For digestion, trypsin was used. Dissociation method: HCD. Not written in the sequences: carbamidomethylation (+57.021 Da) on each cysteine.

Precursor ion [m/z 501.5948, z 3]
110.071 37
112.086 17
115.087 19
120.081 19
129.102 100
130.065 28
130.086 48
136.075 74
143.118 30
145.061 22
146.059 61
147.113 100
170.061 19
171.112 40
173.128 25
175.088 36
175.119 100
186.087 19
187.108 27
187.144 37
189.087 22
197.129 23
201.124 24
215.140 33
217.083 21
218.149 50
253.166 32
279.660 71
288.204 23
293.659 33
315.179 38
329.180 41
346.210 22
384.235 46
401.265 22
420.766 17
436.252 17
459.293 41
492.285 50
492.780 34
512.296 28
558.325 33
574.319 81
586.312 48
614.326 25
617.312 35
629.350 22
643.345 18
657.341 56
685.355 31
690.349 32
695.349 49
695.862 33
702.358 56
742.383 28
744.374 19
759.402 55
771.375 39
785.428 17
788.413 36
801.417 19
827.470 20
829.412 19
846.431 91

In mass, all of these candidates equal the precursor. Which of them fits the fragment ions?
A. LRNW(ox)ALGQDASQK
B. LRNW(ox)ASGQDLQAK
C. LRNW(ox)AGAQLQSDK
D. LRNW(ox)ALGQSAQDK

Option B.

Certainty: 0.90
Ions assigned: y1+ (147.113), y1-H2O+ (129.102), y8+ (846.431), y5+ (574.319), b5+ (657.341), y7+ (759.402), y2+ (218.149), y12++ (695.349), b4+ (586.312), y1-NH3+ (130.086), b3+ (384.235), y4+ (459.293), b5++ (329.180), b4++ (293.659), b2-NH3+ (253.166), y6-NH3+ (685.355), y7-NH3+ (742.383), y2-NH3+ (201.124), a5+ (629.350), y3+ (346.210), y8-NH3+ (829.412), b6+ (744.374), immonium R-NH3 (112.086)